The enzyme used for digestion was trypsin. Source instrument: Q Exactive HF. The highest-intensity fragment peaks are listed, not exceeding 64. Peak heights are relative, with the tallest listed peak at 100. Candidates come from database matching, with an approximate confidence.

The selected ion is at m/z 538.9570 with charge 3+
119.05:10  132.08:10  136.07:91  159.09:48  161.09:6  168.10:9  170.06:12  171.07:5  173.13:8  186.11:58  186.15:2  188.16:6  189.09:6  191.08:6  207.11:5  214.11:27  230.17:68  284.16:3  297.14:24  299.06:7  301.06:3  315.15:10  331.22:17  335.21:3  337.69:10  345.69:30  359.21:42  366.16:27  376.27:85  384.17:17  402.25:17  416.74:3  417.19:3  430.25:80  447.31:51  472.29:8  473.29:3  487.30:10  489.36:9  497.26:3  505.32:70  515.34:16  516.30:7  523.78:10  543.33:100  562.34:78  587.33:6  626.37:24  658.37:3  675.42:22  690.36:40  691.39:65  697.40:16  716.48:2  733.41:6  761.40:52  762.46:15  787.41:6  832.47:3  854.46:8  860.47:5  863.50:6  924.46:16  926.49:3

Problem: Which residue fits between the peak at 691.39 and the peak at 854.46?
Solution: The distance between the peaks is 163.07, which fits the residue mass of tyrosine (Y), 163.06.

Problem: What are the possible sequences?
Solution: [TMT6plex]-EALM[Oxidation]AYWEK[TMT6plex]
Estimated confidence: 0.99

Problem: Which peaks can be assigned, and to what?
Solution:
ion	m/z
b3	543.33
immonium Y	136.07
y1	376.27
b2	430.25
y2	505.32
whole tag	230.17
y3	691.39
b5	761.40
immonium W	159.09
b1	359.21
b4	690.36
b4-CH4SO	626.37
a2	402.25
a1	331.22
b6	924.46
b5-CH4SO	697.40
a3	515.34
y3-NH3 2+	337.69
y2-H2O	487.30
y4	854.46
a5	733.41

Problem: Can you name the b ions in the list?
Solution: b1, b2, b3, b4, b5 and b6.

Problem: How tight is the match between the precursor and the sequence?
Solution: The theoretical value, m/z 538.9582, yields a relative error of -2.3 ppm.